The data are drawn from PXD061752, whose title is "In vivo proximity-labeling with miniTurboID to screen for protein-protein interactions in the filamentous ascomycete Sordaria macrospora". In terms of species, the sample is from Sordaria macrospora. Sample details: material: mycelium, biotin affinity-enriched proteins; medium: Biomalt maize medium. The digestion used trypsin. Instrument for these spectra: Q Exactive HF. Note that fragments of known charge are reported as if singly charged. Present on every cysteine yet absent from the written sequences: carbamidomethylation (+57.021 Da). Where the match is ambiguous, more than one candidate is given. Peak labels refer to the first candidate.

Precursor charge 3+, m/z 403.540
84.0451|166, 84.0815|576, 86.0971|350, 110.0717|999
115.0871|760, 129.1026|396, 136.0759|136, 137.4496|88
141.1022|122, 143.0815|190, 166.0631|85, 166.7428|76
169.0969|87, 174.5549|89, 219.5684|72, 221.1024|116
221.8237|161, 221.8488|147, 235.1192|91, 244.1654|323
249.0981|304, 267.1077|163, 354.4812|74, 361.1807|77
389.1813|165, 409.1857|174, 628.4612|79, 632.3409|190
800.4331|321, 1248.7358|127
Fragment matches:
84.0451 immonium E-H2O
84.0815 immonium K-NH3
110.0717 immonium H
115.0871 a2
129.1026 y1-H2O
136.0759 immonium Y
141.1022 PA-CO internal
143.0815 b2
169.0969 PA internal
235.1192 HP internal
244.1654 y2
249.0981 EH-H2O internal
267.1077 EH internal
389.1813 PYQ internal
409.1857 b4
632.3409 y5
800.4331 y7
Peptide matches:
#1 AAEHPAPYQPK (fairly high)
Explained intensity: 77%; Cleavages seen: 4 of 10; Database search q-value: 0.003; Protein match: Plasma membrane ATPase (SMACR_02399, A0A8S8ZI81); Taxon: Sordaria macrospora